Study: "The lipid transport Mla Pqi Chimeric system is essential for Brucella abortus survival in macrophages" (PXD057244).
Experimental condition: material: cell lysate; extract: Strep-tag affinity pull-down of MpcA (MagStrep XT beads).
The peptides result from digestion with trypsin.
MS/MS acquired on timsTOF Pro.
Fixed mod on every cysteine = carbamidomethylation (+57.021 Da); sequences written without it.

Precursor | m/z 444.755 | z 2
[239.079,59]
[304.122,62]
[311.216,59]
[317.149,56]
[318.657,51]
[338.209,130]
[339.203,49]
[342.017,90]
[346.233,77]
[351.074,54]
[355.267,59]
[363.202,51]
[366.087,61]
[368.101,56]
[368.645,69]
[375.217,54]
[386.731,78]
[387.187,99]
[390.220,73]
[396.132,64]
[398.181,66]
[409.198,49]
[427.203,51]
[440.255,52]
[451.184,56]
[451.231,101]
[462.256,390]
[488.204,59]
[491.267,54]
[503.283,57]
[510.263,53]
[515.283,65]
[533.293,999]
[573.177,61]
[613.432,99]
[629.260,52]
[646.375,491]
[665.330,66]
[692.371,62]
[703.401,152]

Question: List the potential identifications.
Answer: ELIASLDK (prob. 0.99)

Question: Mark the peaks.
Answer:
338.209: b3-H2O
375.217: y3
387.187: int(ASLD)
462.256: y4
515.283: y5-H2O
533.293: y5
646.375: y6